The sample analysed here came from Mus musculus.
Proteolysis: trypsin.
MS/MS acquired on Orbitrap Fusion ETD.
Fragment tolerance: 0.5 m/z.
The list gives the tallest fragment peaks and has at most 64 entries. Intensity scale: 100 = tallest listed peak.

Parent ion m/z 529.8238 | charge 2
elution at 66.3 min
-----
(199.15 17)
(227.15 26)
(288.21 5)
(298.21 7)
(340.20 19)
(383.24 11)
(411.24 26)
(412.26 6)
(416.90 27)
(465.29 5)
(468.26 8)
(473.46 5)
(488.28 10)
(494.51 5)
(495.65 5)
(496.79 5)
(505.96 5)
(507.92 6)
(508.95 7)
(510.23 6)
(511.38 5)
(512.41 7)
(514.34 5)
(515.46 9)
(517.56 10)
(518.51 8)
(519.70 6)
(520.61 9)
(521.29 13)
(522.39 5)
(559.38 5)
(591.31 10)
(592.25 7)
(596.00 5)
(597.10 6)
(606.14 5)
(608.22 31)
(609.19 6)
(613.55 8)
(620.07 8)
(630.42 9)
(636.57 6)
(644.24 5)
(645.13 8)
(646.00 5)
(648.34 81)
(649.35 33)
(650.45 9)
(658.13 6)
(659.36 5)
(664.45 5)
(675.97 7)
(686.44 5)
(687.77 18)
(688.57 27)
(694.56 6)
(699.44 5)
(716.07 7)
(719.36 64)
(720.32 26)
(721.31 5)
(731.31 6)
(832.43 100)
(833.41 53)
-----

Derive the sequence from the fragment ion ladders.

Precursor at m/z 529.8238 and 2+, hence neutral mass 1057.633 Da.

y ladder as read from the C-terminus, with water plus a proton (19.018) as the base:
y2 288.21: +269.19 = maybe L/I + R; order not shown
y4 488.28: +200.07 = maybe A + E, or L/I + S, or T + V; order not shown
y5 591.31: +103.03 = C
y6 648.34: +57.03 = G
y7 719.36: +71.02 = A
y8 832.43: +113.07 = L/I
Last y -> MH+ (whole peptide): 226.21 = maybe E + P, or L/I + L/I; order not shown

Reading from the N-terminal end, the b series starts at a proton (1.007):
b2 227.15: +226.14 = maybe E + P, or L/I + L/I; order not shown
b3 340.20: +113.05 = L/I
b4 411.24: +71.04 = A
b5 468.26: +57.02 = G

Combined: (226.14 Da)LAGC(200.07 Da)(269.19 Da). These steps give only the mass of each gap. Read L as L or I.

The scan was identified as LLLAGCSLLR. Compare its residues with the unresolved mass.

LL accounts for the 226.14 gap (calc. 226.168).
SL accounts for the 200.07 gap (calc. 200.116).
LR accounts for the 269.19 gap (calc. 269.185).
The peptide's calculated mass is 1057.632 Da.

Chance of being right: 99%
Marked peaks: {"288.21": "y2", "488.28": "y4", "591.31": "y5", "648.34": "y6", "719.36": "y7", "832.43": "y8", "416.90": "y8++", "227.15": "b2", "340.20": "b3", "411.24": "b4", "468.26": "b5", "199.15": "a2", "383.24": "a4 or y3-H2O", "520.61": "precursor-H2O++", "412.26": "b4 iso1", "649.35": "y6 iso1", "720.32": "y7 iso1", "833.41": "y8 iso1"}